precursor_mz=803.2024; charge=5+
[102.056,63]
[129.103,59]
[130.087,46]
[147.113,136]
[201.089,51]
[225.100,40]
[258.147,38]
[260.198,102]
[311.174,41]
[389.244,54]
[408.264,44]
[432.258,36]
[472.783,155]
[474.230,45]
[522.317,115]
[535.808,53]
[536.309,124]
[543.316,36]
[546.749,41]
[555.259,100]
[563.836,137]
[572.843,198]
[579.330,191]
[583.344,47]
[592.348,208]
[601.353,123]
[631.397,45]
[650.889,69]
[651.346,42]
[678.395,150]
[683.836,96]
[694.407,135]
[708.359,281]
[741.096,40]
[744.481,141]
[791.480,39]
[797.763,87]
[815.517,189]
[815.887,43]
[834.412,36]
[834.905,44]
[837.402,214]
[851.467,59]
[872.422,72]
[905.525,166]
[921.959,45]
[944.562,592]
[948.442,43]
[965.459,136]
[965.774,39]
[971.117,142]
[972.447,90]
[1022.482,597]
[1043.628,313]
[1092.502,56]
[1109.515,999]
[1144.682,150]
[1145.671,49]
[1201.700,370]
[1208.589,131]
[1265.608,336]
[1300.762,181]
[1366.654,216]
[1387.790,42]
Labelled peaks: b2 = 225.100, y4 = 432.258, y5 = 579.330, y6 = 678.395, y7 = 791.480, b15^2 = 815.887, b16^2 = 872.422, y8 = 905.525, b17^2 = 921.959, b27^3 = 971.117
Match: SHM[Oxidation]VMPHGIHATISDLVTQAHVGMDNDPVNLVFSAVR (prob. 50%); alternatively SHMVM[Oxidation]PHGIHATISDLVTQAHVGMDNDPVNLVFSAVR (prob. 35%)
Neutral mass: 4010.976 Da

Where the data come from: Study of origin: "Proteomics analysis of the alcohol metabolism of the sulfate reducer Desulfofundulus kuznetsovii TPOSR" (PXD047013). Organism: Desulfofundulus sp. TPOSR. Recorded for this sample: strain: TPOSR (DSM 110707); genome: GCF_011393055.1; material: cells; treatment: lactate (20 mM) as electron donor; time: mid-exponential phase. Proteolysis was carried out with trypsin. Instrument used: Orbitrap Exploris 480. Fragmentation used: HCD.